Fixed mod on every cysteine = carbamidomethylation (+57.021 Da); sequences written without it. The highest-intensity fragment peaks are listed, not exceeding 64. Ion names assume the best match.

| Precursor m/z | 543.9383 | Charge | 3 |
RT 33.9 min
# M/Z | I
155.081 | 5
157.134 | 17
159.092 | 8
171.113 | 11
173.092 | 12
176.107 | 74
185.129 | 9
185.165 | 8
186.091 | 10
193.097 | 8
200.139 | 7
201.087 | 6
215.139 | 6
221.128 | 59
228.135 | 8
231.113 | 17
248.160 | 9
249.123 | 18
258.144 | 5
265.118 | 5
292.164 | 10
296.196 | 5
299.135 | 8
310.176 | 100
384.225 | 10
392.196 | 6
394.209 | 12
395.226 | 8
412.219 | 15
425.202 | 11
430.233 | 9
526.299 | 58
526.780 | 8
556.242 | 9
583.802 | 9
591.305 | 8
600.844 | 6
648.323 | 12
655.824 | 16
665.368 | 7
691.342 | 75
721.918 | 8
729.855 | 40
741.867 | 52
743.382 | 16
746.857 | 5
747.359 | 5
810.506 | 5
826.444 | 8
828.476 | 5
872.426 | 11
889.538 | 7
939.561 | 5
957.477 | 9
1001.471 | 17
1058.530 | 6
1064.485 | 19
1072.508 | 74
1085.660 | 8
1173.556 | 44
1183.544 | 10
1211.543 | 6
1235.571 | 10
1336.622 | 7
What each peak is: [(310.176, "y2 +YK"), (425.202, "y3 +D"), (556.242, "y4 +M"), (526.780, "y8++"), (591.305, "y9++ +E"), (655.824, "y10++ +E"), (741.867, "y12++ +TA"), (249.123, "b2 +FT"), (231.113, "b2-H2O"), (221.128, "a2"), (292.164, "a3")]
Candidate: FTAEELRNIMDYK
Match probability: 0.99
Modified residues: none
Precursor mass error: +3.8 ppm
Matched intensity: 29%

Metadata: Species of origin: Nicotiana benthamiana. The digesting enzyme was trypsin. Data were collected with HCD fragmentation on Q Exactive.